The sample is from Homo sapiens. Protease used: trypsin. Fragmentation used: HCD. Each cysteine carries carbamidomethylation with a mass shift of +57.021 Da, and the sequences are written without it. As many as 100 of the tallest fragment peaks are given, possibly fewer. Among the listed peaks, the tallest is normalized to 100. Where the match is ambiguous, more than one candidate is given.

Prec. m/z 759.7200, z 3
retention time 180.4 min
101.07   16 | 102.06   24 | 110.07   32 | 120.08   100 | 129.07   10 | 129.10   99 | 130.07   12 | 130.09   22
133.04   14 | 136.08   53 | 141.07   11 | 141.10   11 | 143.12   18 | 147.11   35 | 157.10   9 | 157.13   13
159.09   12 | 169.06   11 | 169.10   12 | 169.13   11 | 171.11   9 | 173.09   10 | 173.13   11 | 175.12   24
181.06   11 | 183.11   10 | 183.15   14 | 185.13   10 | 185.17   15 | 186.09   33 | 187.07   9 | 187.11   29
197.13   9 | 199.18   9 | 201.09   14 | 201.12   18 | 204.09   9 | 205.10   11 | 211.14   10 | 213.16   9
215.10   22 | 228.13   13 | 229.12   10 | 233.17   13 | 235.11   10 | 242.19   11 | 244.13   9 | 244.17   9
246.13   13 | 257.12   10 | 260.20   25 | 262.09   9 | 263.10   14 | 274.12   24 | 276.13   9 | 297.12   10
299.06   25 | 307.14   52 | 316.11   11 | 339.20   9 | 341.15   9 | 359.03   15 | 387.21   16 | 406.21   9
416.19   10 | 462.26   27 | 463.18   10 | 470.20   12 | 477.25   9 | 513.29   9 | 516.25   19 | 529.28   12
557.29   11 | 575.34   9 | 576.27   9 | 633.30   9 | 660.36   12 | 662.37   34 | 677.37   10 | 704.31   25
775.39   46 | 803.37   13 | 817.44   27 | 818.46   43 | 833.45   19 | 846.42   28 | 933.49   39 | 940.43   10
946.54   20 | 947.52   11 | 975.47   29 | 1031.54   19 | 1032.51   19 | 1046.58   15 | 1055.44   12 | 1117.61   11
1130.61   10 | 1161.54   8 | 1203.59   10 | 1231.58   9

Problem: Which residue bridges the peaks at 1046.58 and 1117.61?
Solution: Gap: 71.03 | Match: alanine (A) | Residue mass: 71.04

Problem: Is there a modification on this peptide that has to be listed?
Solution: Negative.

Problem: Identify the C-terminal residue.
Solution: Lysine (K)

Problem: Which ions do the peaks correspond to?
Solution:
m/z 147.11: y1
m/z 260.20: y2
m/z 462.26: y4
m/z 575.34: y5
m/z 662.37: y6
m/z 818.46: y8
m/z 933.49: y9
m/z 1046.58: y10
m/z 1117.61: y11
m/z 513.29: b4
m/z 660.36: b5
m/z 775.39: b6
m/z 846.42: b7
m/z 975.47: b8
m/z 1231.58: b11
m/z 129.10: y1-H2O
m/z 130.09: y1-NH3
m/z 242.19: y2-H2O
m/z 1203.59: a11
m/z 244.13: internal GVS
m/z 257.12: internal GQA
m/z 316.11: internal DAE
m/z 463.18: internal FDAE
m/z 101.07: Q immonium
m/z 102.06: E immonium
m/z 120.08: F immonium
m/z 159.09: W immonium

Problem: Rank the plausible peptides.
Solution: LRGWFDAEGQALDGVSISDLK
Conf.: very strong, 99%